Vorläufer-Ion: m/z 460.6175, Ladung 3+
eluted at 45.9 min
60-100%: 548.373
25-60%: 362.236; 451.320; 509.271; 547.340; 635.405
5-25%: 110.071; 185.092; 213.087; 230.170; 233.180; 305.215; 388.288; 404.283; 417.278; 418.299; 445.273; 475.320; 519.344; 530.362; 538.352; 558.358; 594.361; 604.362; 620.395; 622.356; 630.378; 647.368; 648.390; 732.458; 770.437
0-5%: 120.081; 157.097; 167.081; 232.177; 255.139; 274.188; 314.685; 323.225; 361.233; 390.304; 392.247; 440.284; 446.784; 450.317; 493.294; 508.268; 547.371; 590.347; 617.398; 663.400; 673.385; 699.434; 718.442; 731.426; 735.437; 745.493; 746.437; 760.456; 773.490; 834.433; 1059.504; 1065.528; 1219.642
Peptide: [TMTpro]-LETPPSK[TMTpro] - high
Modified residues: a TMTpro tag on the N-terminus and a TMTpro tag on K7
Calculated monoisotopic mass: 1378.8317 Da
Intensity explained: 36%
Protein: Nucleoporin 214 (Nup214, D4ACK1)
Residues: 1383-1389
Neutral mass: 1378.831 Da
Fragment matches: 451.320 [y1 +K[TMTpro]]; 538.352 [y2 +S]; 635.405 [y3 +P]; 732.458 [y4 +P]; 418.299 [b1 +[TMTpro]-L]; 547.340 [b2 +E]; 648.390 [b3 +T]; 617.398 [y3-H2O]; 630.378 [b3-H2O]; 390.304 [a1]; 519.344 [a2]; 620.395 [a3]; 305.215 [cleaved tag]

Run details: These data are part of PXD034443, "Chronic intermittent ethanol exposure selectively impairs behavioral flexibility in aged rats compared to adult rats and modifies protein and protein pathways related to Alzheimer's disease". Sample: Rattus norvegicus. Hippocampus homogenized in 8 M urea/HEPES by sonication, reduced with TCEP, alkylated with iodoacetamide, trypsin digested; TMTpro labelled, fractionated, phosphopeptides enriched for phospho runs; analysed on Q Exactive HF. Cleaved with trypsin. The peptides were measured on Q Exactive HF.